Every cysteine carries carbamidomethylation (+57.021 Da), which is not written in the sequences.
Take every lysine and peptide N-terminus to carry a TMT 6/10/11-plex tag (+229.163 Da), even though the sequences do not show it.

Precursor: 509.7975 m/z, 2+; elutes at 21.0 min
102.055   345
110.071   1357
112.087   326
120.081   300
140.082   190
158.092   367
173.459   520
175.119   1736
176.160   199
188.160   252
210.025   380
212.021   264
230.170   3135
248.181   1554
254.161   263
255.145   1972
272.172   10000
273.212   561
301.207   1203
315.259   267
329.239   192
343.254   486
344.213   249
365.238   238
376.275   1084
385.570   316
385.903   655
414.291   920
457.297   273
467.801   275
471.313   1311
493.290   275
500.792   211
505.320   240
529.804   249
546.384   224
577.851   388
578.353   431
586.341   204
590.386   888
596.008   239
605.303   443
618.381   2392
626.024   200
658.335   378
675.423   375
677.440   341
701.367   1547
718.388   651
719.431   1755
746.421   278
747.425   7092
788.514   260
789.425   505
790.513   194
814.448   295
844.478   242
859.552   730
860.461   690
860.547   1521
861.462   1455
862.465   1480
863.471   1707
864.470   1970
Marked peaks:
175.119 y1 +R
272.172 y2 +P
605.303 y5 +GFE
718.388 y6 +L
301.207 b1 +A
414.291 b2 +L
471.313 b3 +G
618.381 b4 +F
747.425 b5 +E
844.478 b6 +P
158.092 y1-NH3
254.161 y2-H2O
255.145 y2-NH3
701.367 y6-NH3
273.212 a1
590.386 a4
719.431 a5
500.792 prec-H2O++
102.055 E immonium
112.087 R-NH3 immonium
120.081 F immonium
230.170 tag ion
Peptide matches:
1. ALGFEPR [strong]
Molecular formula: C44[13C]4H76N11[15N]O12 | Theoretical neutral mass: 1017.5810 Da | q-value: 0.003 | Protein match: Centrin-1 (CETN1, Q12798) | Protein positions: 59-65 | Order taken from the database: none

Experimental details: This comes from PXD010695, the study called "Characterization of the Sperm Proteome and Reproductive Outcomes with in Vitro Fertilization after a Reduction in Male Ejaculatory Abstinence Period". Source organism: Homo sapiens. Conditions of this sample: material: sperm from semen; clinical group: normal. The proteins had been digested by trypsin. Spectra were acquired by HCD fragmentation; the instrument was Orbitrap Fusion.